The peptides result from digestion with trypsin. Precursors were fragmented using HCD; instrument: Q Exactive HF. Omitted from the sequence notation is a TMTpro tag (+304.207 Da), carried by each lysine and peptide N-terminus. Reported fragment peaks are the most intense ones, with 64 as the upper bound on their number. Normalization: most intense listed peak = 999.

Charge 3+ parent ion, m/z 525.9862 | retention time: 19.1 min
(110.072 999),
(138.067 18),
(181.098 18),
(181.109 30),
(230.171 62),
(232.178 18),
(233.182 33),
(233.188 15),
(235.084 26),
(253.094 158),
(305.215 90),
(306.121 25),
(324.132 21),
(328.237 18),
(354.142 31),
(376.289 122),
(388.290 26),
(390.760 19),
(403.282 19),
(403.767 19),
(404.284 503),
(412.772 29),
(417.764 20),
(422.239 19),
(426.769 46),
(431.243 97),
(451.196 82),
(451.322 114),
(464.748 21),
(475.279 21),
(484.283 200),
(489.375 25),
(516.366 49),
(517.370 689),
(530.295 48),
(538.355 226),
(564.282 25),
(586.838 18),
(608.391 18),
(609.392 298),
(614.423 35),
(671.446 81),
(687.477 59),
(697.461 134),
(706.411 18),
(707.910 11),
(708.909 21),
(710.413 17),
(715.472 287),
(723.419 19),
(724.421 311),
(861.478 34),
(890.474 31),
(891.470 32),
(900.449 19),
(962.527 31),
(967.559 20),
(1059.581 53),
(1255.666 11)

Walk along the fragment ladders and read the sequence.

Precursor at m/z 525.9862 and 3+, hence neutral mass 1574.937 Da.

y ions: C-terminus first, starting mass water plus a proton (19.018):
y1 451.322: +432.304 = K(+304.21)
y2 538.355: +87.033 = S
y3 609.392: +71.037 = A
y4 724.421: +115.029 = D
y5 861.478: +137.057 = H
y6 962.527: +101.049 = T
y7 1059.581: +97.054 = P
Last y -> MH+ (whole peptide): 516.36 = maybe L/I + V, after taking off the terminal +304.21; order not shown

Start at 1.007 (a proton) and follow the b series from the N-terminus:
b1 404.284: +403.277 = V with the terminal +304.21
b2 517.370: +113.086 = L/I
b3 614.423: +97.053 = P
b4 715.472: +101.049 = T
b6 967.559: +252.087 = maybe D + H; order not shown
From: last b ion; to: whole peptide (MH+ - H2O); difference: 590.37 = an open gap

Match: VLPTHDASK, calculated mass 1574.928 Da. These steps cannot tell L from I.

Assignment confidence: near certain, 99%
Annotated peaks: 110.072 is immonium H | 517.370 is b2 | 404.284 is b1 | 724.421 is y4 | 609.392 is y3 | 715.472 is b4 | 538.355 is y2 | 484.283 is b6 2+ | 253.094 is int. HD | 697.461 is b4-H2O | 376.289 is a1 | 451.322 is y1 | 431.243 is y5 2+ | 305.215 is cleaved tag | 451.196 is int. PTHD | 687.477 is a4 | 1059.581 is y7 | 530.295 is y7 2+ | 426.769 is b5 2+ | 614.423 is b3 | 861.478 is y5 | 962.527 is y6 | 354.142 is int. THD | 489.375 is a2 | 475.279 is b6-H2O 2+ | 324.132 is int. HDA | 417.764 is b5-H2O 2+ | 967.559 is b6 | 422.239 is y5-H2O 2+ | 586.838 is y8 2+ | 706.411 is y4-H2O